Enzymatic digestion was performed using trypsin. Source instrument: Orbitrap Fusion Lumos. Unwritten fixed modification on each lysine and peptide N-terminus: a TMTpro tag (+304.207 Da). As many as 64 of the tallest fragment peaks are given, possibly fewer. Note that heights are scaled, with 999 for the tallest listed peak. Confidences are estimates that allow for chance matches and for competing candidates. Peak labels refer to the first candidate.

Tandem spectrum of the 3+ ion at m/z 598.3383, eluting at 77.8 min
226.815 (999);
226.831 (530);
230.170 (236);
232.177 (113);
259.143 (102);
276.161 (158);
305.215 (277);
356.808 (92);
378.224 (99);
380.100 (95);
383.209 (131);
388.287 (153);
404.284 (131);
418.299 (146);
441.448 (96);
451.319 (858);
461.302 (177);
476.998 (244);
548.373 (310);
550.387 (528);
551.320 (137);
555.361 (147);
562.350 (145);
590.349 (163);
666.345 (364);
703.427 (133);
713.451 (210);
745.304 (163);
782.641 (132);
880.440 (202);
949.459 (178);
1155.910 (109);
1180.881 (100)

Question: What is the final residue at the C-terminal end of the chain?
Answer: The residue is lysine (K).

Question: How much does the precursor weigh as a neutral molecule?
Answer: (m/z − 1.00728) × 3 = 1791.993 Da.

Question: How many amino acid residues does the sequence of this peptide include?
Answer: 10 amino acid residues.

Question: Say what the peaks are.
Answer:
mz,ion
451.319,y(1)
550.387,y(2)
713.451,y(3)
404.284,b(1)
551.320,b(2)
666.345,b(3)
880.440,b(5)
949.459,b(6)-H2O
305.215,intact tag

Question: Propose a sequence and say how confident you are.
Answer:
- VM(ox)DVDSLYVK	confident

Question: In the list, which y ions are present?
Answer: y1, y2 and y3.

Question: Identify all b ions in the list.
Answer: b1, b2, b3 and b5.

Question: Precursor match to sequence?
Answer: The m/z should be 598.3385 in theory, so the error is -0.4 ppm.